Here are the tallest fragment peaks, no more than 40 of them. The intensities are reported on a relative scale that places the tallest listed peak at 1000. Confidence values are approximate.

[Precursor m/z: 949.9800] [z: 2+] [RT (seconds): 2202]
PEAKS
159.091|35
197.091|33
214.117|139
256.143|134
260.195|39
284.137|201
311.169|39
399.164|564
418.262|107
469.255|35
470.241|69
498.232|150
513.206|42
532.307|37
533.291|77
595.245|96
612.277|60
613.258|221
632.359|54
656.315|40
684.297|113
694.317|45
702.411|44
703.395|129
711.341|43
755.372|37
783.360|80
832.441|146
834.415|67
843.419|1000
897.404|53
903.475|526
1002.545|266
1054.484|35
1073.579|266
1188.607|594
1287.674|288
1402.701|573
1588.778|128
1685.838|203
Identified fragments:
159.09,immonium W
197.09,b2-NH3
214.12,b2
256.14,int. PW-CO
260.20,y2
284.14,int. PW
311.17,b3
399.16,int. PWD
418.26,y4
498.23,int. PWDV
513.21,int. NPWD
533.29,y5
595.25,b5-NH3
612.28,b5
613.26,int. PWDVD
632.36,y6
684.30,int. PWDVDA
694.32,b6-NH3
703.40,y7
711.34,b6
832.44,y8
834.42,y16-H2O^2+
843.42,y16^2+
897.40,b8
903.48,y9
1002.55,y10
1073.58,y11
1188.61,y12
1287.67,y13
1402.70,y14
1588.78,y15
1685.84,y16
Candidate peptides:
1) VNPWDVDAVAEAVN(deam)SALK, probability 98%
Elemental formula: C84H131N21O29
Calculated monoisotopic mass: 1897.9422 Da
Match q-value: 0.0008

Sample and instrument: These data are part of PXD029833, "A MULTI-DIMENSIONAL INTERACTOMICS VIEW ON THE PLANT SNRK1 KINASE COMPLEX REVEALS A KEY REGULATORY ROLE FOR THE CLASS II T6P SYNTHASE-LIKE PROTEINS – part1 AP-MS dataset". The sample derives from Arabidopsis thaliana. GSrhino tag affinity purification on IgG magnetic beads from total protein extracts (some with DSP cross-linking or digitonin, or TAP), on-bead or in-solution Trypsin/Lys-C digestion, label-free LC-MS/MS on LTQ Orbitrap Velos or Q Exactive. The digest was prepared with trypsin.